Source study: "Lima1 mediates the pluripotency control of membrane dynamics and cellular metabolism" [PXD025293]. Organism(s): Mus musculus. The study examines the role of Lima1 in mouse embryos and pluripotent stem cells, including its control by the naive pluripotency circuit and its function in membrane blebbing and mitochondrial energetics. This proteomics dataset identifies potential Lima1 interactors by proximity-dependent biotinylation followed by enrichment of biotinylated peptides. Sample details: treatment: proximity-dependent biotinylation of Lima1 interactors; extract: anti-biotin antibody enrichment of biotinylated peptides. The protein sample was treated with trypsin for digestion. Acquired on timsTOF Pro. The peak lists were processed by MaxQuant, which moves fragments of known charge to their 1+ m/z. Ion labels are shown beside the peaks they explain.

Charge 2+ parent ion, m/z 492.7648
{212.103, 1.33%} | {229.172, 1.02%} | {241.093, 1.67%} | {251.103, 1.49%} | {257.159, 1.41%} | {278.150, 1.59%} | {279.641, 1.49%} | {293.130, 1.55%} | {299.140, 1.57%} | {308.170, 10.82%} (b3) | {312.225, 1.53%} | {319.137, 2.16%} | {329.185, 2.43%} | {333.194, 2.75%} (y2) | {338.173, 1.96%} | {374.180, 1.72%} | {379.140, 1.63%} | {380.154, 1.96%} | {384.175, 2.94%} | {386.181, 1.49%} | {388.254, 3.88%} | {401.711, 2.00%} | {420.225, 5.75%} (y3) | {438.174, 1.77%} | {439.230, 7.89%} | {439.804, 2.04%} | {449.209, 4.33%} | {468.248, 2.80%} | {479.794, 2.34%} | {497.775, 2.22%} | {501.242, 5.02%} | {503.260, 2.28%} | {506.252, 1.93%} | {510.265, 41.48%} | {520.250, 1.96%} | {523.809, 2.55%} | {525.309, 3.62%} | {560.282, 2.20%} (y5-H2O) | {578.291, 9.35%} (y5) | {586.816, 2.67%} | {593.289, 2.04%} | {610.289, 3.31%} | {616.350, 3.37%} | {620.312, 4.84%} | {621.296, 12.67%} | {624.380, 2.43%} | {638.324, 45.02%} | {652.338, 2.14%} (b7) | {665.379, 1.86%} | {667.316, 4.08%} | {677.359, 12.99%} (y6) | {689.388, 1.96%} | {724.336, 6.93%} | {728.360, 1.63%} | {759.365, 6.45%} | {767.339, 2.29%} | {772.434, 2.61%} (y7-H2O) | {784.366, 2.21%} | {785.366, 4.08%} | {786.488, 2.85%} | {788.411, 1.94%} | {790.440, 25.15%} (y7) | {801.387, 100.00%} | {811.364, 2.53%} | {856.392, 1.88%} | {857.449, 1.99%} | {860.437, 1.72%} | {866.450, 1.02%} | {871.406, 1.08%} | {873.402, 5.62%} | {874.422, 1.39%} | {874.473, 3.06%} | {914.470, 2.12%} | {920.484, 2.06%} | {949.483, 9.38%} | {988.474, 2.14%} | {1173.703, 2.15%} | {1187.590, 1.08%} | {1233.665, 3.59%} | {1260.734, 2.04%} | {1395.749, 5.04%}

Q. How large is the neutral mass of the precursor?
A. In daltons, 983.515, from (m/z − 1.00728) × 2.

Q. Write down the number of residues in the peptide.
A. The peptide has 9 residues.

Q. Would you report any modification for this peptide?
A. No, none.

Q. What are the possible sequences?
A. GHLVSASWK
Estimated confidence: 95%

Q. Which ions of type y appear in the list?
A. y2, y3, y5, y6 and y7.

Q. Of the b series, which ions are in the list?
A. b3 and b7.

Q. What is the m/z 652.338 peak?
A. Ion b7 is the peak at m/z 652.338: the first 7 residues (GHLVSAS), charge 1+.